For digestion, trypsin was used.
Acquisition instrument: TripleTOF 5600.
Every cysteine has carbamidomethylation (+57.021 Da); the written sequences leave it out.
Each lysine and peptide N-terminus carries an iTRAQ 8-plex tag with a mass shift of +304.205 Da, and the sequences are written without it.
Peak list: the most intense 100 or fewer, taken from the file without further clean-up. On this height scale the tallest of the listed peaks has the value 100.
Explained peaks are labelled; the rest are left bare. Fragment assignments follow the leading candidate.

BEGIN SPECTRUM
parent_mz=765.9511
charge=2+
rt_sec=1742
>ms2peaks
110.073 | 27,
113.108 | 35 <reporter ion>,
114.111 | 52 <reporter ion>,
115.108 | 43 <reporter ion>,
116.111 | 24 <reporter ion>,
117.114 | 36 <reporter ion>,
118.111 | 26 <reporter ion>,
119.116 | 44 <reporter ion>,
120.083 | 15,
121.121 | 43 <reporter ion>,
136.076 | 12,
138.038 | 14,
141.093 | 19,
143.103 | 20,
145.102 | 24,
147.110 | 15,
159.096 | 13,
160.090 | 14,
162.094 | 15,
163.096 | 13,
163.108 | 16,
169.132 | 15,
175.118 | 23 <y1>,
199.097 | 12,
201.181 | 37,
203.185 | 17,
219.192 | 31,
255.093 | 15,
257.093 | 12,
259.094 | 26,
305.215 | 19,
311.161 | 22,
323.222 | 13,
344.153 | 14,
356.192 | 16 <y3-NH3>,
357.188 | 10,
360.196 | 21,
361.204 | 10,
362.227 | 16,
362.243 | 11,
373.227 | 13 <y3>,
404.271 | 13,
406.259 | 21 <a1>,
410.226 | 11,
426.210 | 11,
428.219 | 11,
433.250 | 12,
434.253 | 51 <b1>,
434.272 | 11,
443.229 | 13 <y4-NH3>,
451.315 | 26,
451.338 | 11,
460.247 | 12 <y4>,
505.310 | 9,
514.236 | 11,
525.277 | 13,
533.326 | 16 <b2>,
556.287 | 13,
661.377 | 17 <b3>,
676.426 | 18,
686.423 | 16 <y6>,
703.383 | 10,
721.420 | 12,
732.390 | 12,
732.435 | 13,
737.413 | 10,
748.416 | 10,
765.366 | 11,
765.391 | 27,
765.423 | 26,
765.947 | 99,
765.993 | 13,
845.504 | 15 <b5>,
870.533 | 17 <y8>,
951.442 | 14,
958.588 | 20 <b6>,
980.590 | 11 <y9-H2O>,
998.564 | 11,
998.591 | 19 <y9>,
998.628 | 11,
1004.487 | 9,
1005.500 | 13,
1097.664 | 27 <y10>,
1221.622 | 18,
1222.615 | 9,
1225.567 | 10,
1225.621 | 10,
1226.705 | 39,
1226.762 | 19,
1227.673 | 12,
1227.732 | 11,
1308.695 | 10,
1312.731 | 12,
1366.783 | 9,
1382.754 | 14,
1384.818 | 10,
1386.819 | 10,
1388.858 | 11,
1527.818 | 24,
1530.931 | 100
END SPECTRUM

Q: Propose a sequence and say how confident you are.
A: EVQALILSPTR (prob. 99%)

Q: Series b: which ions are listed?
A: b1, b2, b3, b5 and b6.

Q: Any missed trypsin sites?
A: It has none.